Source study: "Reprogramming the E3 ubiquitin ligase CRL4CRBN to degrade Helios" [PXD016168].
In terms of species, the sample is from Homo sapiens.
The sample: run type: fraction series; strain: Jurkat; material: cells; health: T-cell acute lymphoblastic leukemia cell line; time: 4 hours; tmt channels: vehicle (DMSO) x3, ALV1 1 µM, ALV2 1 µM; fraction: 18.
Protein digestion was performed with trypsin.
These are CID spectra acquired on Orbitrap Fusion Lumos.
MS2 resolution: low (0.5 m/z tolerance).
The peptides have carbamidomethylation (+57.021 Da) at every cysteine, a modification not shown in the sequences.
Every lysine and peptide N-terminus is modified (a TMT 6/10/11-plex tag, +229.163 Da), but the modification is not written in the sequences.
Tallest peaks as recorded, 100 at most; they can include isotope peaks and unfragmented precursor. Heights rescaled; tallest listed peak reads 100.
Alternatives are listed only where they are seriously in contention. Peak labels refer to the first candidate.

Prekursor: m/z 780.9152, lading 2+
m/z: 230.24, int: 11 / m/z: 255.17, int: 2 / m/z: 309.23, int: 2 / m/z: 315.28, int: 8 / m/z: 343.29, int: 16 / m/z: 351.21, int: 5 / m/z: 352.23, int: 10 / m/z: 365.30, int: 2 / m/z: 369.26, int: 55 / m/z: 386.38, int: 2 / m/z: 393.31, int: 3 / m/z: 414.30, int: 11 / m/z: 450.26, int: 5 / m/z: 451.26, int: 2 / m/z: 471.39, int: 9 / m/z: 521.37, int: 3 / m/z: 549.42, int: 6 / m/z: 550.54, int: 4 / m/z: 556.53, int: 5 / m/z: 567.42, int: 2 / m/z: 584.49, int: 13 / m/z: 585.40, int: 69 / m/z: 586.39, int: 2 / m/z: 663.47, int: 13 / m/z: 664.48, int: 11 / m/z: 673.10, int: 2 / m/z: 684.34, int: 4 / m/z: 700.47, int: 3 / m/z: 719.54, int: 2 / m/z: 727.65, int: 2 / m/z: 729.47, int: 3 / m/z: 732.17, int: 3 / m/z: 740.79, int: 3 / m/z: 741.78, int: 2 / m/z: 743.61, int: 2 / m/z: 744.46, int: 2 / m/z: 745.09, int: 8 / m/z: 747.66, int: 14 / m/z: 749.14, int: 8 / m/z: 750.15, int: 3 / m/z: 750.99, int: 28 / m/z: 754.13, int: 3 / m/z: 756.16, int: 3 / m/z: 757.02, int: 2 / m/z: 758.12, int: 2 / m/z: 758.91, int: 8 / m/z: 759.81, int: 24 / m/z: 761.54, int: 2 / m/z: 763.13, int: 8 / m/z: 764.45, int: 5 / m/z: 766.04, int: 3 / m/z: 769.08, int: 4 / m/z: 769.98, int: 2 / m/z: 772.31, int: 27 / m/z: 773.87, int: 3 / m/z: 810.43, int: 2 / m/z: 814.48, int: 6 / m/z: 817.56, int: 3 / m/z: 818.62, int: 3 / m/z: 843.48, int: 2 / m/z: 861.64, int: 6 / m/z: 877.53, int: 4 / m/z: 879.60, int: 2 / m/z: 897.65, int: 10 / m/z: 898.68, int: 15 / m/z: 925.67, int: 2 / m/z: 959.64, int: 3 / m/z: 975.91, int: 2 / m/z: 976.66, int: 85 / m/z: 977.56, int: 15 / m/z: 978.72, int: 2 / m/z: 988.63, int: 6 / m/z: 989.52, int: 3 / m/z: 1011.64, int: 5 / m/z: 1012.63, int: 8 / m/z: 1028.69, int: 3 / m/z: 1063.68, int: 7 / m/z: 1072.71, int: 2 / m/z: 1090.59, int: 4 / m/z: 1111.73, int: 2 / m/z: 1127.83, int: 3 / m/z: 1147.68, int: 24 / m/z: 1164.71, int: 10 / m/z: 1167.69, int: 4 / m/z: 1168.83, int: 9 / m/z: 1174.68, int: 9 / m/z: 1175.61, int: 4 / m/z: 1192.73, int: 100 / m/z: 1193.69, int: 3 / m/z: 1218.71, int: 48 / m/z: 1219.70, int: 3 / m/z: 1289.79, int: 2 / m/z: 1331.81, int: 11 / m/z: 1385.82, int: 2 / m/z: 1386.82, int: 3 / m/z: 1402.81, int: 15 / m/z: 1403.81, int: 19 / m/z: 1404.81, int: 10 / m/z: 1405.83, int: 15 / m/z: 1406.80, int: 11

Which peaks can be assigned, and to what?
- y3 +PPR, 369.26
- y5 +SE, 585.40
- y6 +D, 700.47
- y7 +N, 814.48
- y8 +Y, 977.56
- y9 +L, 1090.59
- y10 +G, 1147.68
- y11 +A, 1218.71
- b1 +I, 343.29
- b2 +A, 414.30
- b3 +G, 471.39
- b4 +L, 584.49
- b5 +Y, 747.66
- b6 +N, 861.64
- b7 +D, 976.66
- b8 +S, 1063.68
- b9 +E, 1192.73
- b10 +P, 1289.79
- b11 +P, 1386.82
- y3-NH3, 352.23
- b5-H2O, 729.47
- b7-NH3, 959.64
- b9-H2O, 1174.68
- a1, 315.28
- a2, 386.38
- a4, 556.53
- a5, 719.54
- a9, 1164.71
- p-H2O++, 772.31
- y5 M+1, 586.39
- y8 M+1, 978.72
- b9 M+1, 1193.69
- y11 M+1, 1219.70

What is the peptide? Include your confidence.
  IAGLYNDSEPPR: 99%

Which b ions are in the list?
b1, b2, b3, b4, b5, b6, b7, b8, b9, b10 and b11.

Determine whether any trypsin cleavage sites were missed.
None were missed.

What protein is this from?
SAGA-associated factor 29 (SGF29, Q96ES7), residues 100 to 111.

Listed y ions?
y3, y5, y6, y7, y8, y9, y10 and y11.